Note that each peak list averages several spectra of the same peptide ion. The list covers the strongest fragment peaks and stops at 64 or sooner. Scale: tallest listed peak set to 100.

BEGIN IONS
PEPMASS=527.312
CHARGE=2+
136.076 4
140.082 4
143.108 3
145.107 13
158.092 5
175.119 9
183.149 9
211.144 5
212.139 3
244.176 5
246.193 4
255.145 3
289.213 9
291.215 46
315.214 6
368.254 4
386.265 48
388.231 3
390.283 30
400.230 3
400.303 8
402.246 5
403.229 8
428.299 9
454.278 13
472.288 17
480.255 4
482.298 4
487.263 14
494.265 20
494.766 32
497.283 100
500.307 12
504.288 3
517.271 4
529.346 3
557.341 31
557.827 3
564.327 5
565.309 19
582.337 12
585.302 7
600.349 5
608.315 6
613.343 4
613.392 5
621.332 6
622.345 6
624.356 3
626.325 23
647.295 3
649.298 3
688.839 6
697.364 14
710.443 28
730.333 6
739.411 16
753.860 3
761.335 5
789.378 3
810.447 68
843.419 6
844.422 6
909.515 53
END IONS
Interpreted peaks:
* 175.12 = y(1)
* 400.23 = y(4)
* 497.28 = y(5)
* 626.33 = y(6)
* 739.41 = y(7)
* 810.45 = y(8)
* 244.18 = b(1)
* 315.21 = b(2)
* 428.30 = b(3)
* 557.34 = b(4)
* 158.09 = y(1)-17
* 255.15 = y(2)-17
* 480.26 = y(5)-17
* 608.32 = y(6)-18
* 400.30 = a(3)
* 529.35 = a(4)
* 145.11 = cleaved tag
Call: (+144.10)-VAIEPGAPR - 99%
Theoretical neutral mass: 1052.6100 Da
Explained intensity: 37%
Cleavages seen: 6 of 8
Order not shown by the fragments: G6-P8

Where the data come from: The sample analysed here came from Plasmodium falciparum. The technique used to fragment the peptides was HCD.